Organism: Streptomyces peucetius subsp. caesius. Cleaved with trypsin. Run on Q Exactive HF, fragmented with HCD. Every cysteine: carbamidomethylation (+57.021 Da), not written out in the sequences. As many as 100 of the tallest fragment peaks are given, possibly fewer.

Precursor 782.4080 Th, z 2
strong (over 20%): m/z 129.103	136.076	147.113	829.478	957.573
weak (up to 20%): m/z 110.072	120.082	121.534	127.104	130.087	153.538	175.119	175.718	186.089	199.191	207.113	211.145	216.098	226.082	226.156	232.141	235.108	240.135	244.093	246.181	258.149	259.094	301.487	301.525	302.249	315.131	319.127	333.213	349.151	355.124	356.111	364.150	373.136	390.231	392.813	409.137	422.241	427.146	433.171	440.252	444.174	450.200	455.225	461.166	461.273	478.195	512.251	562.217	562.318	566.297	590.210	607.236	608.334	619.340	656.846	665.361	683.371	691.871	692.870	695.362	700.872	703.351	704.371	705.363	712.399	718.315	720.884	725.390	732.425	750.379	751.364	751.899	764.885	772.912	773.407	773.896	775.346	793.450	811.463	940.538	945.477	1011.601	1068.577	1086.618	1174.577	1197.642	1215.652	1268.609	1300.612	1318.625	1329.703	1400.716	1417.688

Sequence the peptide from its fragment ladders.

A precursor at m/z 782.4080 with charge 2+ means a neutral mass of 1562.801 Da.

For the y series, read from the C-terminus and start from water plus a proton (19.018):
y1 147.113: +128.095 = K
y2 246.181: +99.068 = V
y3 333.213: +87.032 = S
y4 390.231: +57.018 = G
y5 461.273: +71.042 = A
y6 562.318: +101.045 = T
y7 619.340: +57.022 = G
y8 732.425: +113.085 = L/I
y9 829.478: +97.053 = P
y10 957.573: +128.095 = K
y11 1086.618: +129.045 = E
y12 1215.652: +129.034 = E
y13 1329.703: +114.051 = N
What is left from the last y ion to MH+: 234.11 = maybe A + Y, or F + S, or H + P; order not shown

b ladder from the N-terminus, baseline proton = 1.007:
b2 235.108: +234.101 = maybe A + Y, or F + S, or H + P; order not shown
b3 349.151: +114.043 = N
b4 478.195: +129.044 = E
b5 607.236: +129.041 = E
b(n) 945.477: +338.241 = a stretch of undetermined residues
b(n) 1174.577: +229.100 = maybe Q + T; order not shown
b(n) 1318.625: +144.048 = maybe G + S; order not shown
b(n) 1417.688: +99.063 = V
What is left from the last b ion to MH+ less water: 128.11 = K

So far the sequence reads {234.101}NEEKPLGTAGSVK, with masses in place of the unread parts. Mass does not tell L from I, so L stands for either.

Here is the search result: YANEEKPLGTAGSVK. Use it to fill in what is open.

YA accounts for the 234.101 gap (calc. 234.100).
The whole peptide comes to 1562.794 Da, against 1562.801 measured.

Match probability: 0.99
Labelled peaks: y1 147.113, y2 246.181, y3 333.213, y4 390.231, y5 461.273, y6 562.318, y7 619.340, y8 732.425, y9 829.478, y10 957.573, y11 1086.618, y12 1215.652, y12++ 608.334, y13 1329.703, y13++ 665.361, y14++ 700.872, b2 235.108, b3 349.151, b4 478.195, b5 607.236, b8 945.477, b11 1174.577, b13 1318.625, b14 1417.688, y1-H2O 129.103, y1-NH3 130.087, y9-H2O 811.463, y10-NH3 940.538, y12-H2O 1197.642, y13-NH3++ 656.846, y14-H2O++ 691.871, b4-NH3 461.166, b5-NH3 590.210, b13-H2O 1300.612, a2 207.113, a4 450.200, p-H2O++ 773.407, p-NH3++ 773.896, internal-AN 186.089, internal-PL 211.145, internal-AGS 216.098, internal-NE-H2O 226.082, internal-KP 226.156, internal-NE 244.093, internal-EE 259.094, internal-ANE 315.131, internal-NEE-H2O 355.124, internal-NEE 373.136, internal-PLGTA 440.252, internal-ANEE 444.174, imm Y 136.076